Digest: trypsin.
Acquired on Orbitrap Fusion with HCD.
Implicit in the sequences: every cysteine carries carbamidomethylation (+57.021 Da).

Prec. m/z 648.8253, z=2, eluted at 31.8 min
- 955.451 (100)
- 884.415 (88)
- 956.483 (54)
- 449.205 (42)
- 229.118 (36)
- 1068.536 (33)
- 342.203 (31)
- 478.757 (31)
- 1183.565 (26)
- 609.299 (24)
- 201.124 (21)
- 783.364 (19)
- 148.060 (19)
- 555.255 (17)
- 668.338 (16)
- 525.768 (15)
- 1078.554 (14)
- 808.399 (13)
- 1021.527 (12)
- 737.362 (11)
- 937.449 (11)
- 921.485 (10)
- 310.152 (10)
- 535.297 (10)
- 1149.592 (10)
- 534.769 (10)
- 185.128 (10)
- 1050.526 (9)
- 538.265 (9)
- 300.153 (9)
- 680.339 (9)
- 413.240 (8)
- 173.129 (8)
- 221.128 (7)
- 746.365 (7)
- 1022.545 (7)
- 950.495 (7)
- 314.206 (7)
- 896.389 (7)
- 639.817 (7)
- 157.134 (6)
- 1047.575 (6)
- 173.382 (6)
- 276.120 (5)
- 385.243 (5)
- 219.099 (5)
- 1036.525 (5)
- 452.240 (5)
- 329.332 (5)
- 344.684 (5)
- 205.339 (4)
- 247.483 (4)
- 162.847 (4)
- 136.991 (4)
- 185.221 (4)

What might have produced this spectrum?
LDIATDLHAAGAE, 0.99

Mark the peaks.
y1 148.060 | int. IA-CO 157.134 | int. IA 185.128 | a2 201.124 | y2 219.099 | b2 229.118 | y3 276.120 | int. DIA 300.153 | a3 314.206 | b3 342.203 | a4 385.243 | b4 413.240 | y11-H2O++ 525.768 | y11++ 534.769 | y6 555.255 | prec-H2O++ 639.817 | y7 668.338 | y8 783.364 | y9 884.415 | y10-H2O 937.449 | b9 950.495 | y10 955.451 | b10 1021.527 | y11-H2O 1050.526 | y11 1068.536 | b11 1078.554 | b12 1149.592 | y12 1183.565

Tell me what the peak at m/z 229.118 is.
Ion b2 is the peak at m/z 229.118: the first 2 residues (LD), charge 1+.

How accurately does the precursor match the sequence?
Using the theoretical m/z of 648.8251, one obtains an error of +0.2 ppm.

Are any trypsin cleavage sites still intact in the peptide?
Missed cleavages: none.